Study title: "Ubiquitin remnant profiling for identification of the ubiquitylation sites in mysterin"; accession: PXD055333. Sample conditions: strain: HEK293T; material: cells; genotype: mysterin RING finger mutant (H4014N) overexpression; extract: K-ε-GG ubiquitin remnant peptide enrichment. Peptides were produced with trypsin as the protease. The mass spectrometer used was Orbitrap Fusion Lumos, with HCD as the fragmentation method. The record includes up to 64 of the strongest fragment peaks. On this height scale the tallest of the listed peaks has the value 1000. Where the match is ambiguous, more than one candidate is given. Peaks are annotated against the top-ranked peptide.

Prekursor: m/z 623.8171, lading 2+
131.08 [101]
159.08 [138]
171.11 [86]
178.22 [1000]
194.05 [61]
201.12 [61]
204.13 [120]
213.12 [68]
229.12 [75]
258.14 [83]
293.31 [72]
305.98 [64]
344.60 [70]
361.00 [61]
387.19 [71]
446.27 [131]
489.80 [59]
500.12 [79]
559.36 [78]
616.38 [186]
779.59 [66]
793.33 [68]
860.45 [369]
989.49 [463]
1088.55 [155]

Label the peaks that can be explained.
204.13 = y2 +GK, 446.27 = y3 +K[+114.0429], 559.36 = y4 +L, 616.38 = y5 +G, 860.45 = y7 +DE, 989.49 = y8 +E, 1088.55 = y9 +V, 159.08 = b2 +SA, 258.14 = b3 +V, 387.19 = b4 +E, 131.08 = a2, 171.11 = internal AV, 201.12 = internal VE-CO, 229.12 = internal VE

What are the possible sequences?
SAVEDEGLK[+114.0429]GK
Probability: 0.99

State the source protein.
Heat shock 70 kDa protein 1A (HSPA1A, P0DMV8), residues 551 to 561.

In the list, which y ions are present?
y2, y3, y4, y5, y7, y8 and y9.

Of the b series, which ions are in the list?
b2, b3 and b4.

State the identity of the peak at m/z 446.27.
m/z 446.27 represents y3, namely the last 3 residues (KGK), charge 1+.